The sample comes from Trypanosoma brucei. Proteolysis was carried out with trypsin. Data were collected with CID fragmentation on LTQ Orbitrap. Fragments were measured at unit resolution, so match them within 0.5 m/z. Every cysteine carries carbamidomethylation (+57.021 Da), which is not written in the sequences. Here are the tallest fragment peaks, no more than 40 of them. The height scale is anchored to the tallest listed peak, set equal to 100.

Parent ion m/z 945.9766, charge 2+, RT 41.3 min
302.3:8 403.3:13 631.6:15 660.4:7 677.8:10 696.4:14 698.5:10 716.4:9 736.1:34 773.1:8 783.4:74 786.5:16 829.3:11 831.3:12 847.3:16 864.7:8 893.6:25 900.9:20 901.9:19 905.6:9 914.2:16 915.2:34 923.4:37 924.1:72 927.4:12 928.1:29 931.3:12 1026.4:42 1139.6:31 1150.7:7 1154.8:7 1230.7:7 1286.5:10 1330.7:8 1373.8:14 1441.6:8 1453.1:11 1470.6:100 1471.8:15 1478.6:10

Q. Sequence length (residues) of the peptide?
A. 17 residues in total.

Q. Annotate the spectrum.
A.
m/z 696.4: y5
m/z 783.4: y6 +S
m/z 1026.4: y9 +SGV
m/z 1139.6: y10 +L
m/z 1286.5: y11 +F
m/z 1373.8: y12 +S
m/z 1470.6: y13 +P
m/z 736.1: y13^2
m/z 786.5: y14^2 +T
m/z 302.3: b3-18
m/z 403.3: b4-18
m/z 847.3: b8-18
m/z 1441.6: b14-18

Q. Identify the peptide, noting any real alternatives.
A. FATTPSFLSGVSTYWAR 0.99

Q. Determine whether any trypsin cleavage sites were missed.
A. No missed cleavages.

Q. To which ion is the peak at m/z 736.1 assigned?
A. The m/z 736.1 peak is y13^2, meaning the last 13 residues (PSFLSGVSTYWAR), charge 2+.

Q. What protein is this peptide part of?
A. Uncharacterized protein (Tb06.26G9.1150, Q586Y7), residues 267 to 283.